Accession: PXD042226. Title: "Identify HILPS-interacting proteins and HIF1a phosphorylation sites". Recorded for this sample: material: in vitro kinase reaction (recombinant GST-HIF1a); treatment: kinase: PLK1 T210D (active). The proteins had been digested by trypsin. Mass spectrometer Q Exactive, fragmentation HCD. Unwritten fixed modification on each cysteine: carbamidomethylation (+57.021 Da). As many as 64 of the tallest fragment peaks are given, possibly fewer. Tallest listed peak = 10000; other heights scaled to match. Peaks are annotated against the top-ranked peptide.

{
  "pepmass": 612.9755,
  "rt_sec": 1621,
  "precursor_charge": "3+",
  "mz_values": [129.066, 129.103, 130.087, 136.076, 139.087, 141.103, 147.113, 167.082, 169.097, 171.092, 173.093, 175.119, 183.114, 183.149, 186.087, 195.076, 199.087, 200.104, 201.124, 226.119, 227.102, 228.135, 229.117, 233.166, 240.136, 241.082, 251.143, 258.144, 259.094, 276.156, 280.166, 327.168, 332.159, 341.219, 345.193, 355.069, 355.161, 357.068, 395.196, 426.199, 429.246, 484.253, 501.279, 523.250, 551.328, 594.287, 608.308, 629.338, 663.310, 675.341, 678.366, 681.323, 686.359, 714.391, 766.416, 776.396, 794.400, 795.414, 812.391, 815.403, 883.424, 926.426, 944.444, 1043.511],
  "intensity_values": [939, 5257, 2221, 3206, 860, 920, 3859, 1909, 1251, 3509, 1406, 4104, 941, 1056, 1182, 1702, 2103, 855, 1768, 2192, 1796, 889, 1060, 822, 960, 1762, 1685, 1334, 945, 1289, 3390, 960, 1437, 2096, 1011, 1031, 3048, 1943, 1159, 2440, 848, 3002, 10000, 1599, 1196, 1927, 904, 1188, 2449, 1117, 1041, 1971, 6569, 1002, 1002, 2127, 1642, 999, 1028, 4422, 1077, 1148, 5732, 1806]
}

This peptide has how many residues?
A total of 17 residues.

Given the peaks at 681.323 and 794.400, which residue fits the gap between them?
Between the peaks lies a gap of 113.077, matching leucine or isoleucine (L/I), for which the residue mass is 113.084.

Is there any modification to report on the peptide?
Modifications to report: none.

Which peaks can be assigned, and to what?
175.119: y1, 501.279: y4, 251.143: y4^2+, 629.338: y5, 686.359: y6, 815.403: y7, 944.444: y8, 1043.511: y9, 169.097: b2, 395.196: b4, 523.250: b5, 594.287: b6, 681.323: b7, 794.400: b8, 484.253: y4-NH3, 926.426: y8-H2O, 663.310: b7-H2O, 776.396: b8-H2O, 141.103: a2, 766.416: a8, 183.114: internal-SL-H2O, 186.087: internal-GQ, 200.104: internal-QA, 201.124: internal-SL, 226.119: internal-QP, 227.102: internal-PE, 229.117: internal-VE, 241.082: internal-EE-H2O, 259.094: internal-EE, 327.168: internal-PQT, 355.161: internal-PEQ, 426.199: internal-APEQ

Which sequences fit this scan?
- PAPEQASLVEEGQPQTR - 99%

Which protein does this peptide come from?
Plakophilin-4 (PKP4, Q99569), residues 2 to 18.